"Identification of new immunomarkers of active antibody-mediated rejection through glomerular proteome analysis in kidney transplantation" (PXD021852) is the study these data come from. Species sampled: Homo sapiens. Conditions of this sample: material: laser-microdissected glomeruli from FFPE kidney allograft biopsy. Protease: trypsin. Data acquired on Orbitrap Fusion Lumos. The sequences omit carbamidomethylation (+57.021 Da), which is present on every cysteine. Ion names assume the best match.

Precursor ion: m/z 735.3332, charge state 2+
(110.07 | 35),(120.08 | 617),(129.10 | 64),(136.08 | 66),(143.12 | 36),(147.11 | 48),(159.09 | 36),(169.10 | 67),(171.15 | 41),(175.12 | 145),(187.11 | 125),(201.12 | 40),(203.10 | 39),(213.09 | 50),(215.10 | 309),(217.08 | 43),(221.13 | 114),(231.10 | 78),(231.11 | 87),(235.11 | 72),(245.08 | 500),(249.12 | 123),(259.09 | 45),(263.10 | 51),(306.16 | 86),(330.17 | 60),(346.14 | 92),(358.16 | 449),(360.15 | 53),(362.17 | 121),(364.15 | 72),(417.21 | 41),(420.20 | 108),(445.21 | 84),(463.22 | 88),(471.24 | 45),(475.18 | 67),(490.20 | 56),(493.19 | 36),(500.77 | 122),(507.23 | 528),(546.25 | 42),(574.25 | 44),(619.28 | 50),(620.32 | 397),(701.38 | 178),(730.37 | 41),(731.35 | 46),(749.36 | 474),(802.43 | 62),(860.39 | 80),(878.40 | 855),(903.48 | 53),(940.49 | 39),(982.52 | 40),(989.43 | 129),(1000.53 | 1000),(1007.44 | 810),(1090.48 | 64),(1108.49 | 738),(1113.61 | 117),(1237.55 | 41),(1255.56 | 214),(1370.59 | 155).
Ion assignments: 120.08 [imm. F] | 175.12 [y(1)] | 187.11 [a(2)] | 201.12 [int IS] | 203.10 [int TE-28] | 213.09 [int TE-18] | 215.10 [b(2)] | 221.13 [int FT-28] | 231.10 [int TE] | 231.11 [int FT-18] | 235.11 [int DF-28] | 249.12 [int FT] | 259.09 [int EE] | 263.10 [int DF] | 306.16 [y(2)] | 330.17 [int EIS] | 346.14 [int DFT-18] | 362.17 [b(3)] | 364.15 [int DFT] | 420.20 [y(3)] | 445.21 [b(4)-18] | 463.22 [b(4)] | 490.20 [y(4)-17] | 493.19 [int DFTE] | 507.23 [y(4)] | 574.25 [b(5)-18] | 619.28 [y(10)-18^2] | 620.32 [y(5)] | 731.35 [y(6)-18] | 749.36 [y(6)] | 860.39 [y(7)-18] | 878.40 [y(7)] | 989.43 [y(8)-18] | 1007.44 [y(8)] | 1090.48 [y(9)-18] | 1108.49 [y(9)] | 1237.55 [y(10)-18] | 1255.56 [y(10)] | 1370.59 [y(11)]
Possible sequences:
  VDFTEEEISNMR - 0.99
Mods: none
Theoretical neutral mass: 1468.6504 Da
Mass error: +1.0 ppm
Measured neutral mass: 1468.652 Da